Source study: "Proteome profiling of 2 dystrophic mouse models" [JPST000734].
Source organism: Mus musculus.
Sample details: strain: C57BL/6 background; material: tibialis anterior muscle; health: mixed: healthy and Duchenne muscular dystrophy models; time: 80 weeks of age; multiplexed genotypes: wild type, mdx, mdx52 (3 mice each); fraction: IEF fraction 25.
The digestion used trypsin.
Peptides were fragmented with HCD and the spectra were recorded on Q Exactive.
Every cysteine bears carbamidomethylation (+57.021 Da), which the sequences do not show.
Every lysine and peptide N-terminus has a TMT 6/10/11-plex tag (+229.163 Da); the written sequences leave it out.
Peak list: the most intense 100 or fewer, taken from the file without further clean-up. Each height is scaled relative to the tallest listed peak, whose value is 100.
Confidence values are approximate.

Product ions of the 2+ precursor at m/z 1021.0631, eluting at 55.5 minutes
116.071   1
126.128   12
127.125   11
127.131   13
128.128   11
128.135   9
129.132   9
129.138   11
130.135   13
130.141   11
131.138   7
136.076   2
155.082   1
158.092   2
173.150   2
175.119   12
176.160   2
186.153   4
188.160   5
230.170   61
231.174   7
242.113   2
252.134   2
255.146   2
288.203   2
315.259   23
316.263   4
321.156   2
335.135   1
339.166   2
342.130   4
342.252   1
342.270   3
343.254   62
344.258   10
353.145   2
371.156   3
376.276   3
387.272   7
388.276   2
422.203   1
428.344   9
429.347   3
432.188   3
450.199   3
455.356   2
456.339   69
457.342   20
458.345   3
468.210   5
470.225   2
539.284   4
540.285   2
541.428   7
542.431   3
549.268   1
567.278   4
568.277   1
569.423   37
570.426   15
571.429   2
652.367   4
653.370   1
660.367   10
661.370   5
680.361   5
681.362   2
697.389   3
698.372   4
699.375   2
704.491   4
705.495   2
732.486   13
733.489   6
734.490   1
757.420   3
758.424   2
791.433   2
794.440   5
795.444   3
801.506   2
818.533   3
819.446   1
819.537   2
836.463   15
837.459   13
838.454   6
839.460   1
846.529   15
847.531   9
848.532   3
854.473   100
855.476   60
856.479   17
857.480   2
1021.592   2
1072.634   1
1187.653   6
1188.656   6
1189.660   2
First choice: LLIYNPEDPPGSEVLR
Assignment confidence: 99%
Competing matches: none
PTMs: only the fixed ones; Elemental formula: C90[13C]4H150N21[15N]O28; Mass error: +1.1 ppm; Bond coverage: 12 of 15; Species: Mus musculus; Precursor neutral mass: 2040.112 Da; Stretches of unproven order: P6-E7, G11-E13
Fragment assignments: y8 (854.473), b2 (456.339), b1 (343.254), whole tag (230.170), y8 isotope (855.476), b3 (569.423), a1 (315.259), b2 isotope (457.342), y8 2nd isotope (856.479), b3 isotope (570.426), b5 (846.529), y8-H2O (836.463), y8-H2O isotope (837.459), reporter ion (127.131), b4 (732.486), reporter ion (130.135), y1 (175.119), reporter ion (126.128), reporter ion (129.138), reporter ion (130.141), reporter ion (127.125), reporter ion (128.128), b1 isotope (344.258), y6 (660.367), reporter ion (128.135), reporter ion (129.132), a2 (428.344), b5 isotope (847.531), y3 (387.272), reporter ion (131.138), a3 (541.428), whole tag isotope (231.174), b4 isotope (733.489), b8 isotope (1188.656), b8 (1187.653), internal PPGSE (468.210), y6 isotope (661.370), a1 isotope (316.263), internal PPGSEV (567.278), a4 (704.491), internal PED (342.130), y7 (757.420), internal PGSE (371.156), a5 (818.533), a3 isotope (542.431), a2 isotope (429.347), b5 2nd isotope (848.532), b2 2nd isotope (458.345), y8 3rd isotope (857.480), y1-NH3 (158.092), b3 2nd isotope (571.429), a5 isotope (819.537), b8 2nd isotope (1189.660), internal PPGS (339.166), internal PPG (252.134), immonium Y (136.076), internal PGSEV (470.225), y7 isotope (758.424), y2 (288.203), y3 isotope (388.276), internal PGS (242.113), a4 isotope (705.495), internal PPGSEV isotope (568.277), internal PG (155.082), b4 2nd isotope (734.490), b7 (1072.634)